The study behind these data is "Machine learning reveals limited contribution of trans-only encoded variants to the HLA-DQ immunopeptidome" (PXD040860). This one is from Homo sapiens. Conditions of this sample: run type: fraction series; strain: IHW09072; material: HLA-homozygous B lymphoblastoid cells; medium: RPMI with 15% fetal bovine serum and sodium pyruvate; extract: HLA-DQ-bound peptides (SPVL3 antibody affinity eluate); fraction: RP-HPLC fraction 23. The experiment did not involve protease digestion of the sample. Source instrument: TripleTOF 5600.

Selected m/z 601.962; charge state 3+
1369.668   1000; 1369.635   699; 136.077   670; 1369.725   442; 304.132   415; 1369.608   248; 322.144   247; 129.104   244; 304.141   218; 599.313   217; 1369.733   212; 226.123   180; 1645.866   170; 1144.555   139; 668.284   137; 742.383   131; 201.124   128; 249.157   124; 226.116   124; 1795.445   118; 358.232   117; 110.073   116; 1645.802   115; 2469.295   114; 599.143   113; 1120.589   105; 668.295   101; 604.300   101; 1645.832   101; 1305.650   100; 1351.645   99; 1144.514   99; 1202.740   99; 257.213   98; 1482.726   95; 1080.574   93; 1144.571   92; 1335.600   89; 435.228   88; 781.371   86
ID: GTYLPQSYLIHEHM(+15.99)V (0.90)
Mods: oxidation on M14 | Share of listed intensity explained: 42% | Bond coverage: 6 of 14 | Taxon: Homo sapiens | Measured neutral mass: 1802.864 Da | Residues the ladder does not order: G1-T2, P5-Q6, S7-L9, H11-V15
Assigned peaks: y11+ at 1369.67, imm Y at 136.08, b3-H2O+ at 304.13, b3+ at 322.14, y9+ at 1144.56, y5+ at 668.28, y2-CH4SO+ at 201.12, imm H at 110.07, y13+ at 1645.80, y11-H2O+ at 1351.65, y12+ at 1482.73, b4+ at 435.23, y6+ at 781.37